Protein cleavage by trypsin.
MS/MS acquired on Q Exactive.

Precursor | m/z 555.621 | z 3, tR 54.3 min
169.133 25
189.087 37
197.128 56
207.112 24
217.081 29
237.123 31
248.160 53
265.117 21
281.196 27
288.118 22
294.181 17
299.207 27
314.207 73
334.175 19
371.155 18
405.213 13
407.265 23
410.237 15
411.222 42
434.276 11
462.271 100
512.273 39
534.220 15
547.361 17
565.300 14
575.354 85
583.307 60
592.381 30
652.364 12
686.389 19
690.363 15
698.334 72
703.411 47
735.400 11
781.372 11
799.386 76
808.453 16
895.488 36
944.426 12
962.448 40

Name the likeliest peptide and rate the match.
KAVYLQYTDATYTK (very high)

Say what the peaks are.
- 248.160: y2
- 411.222: y3
- 512.273: y4
- 583.307: y5
- 698.334: y6
- 799.386: y7
- 962.448: y8
- 299.207: b3
- 462.271: b4
- 575.354: b5
- 703.411: b6
- 565.300: y5-H2O
- 781.372: y7-H2O
- 944.426: y8-H2O
- 281.196: b3-H2O
- 686.389: b6-NH3
- 434.276: a4
- 547.361: a5
- 189.087: int TD-CO
- 217.081: int TD
- 237.123: int YT-CO
- 265.117: int YT
- 288.118: int TDA
- 334.175: int AVY
- 405.213: int YLQ

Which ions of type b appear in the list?
b3, b4, b5 and b6.

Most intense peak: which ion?
The annotation at m/z 462.271 is b4, which stands for the first 4 residues (KAVY), charge 1+.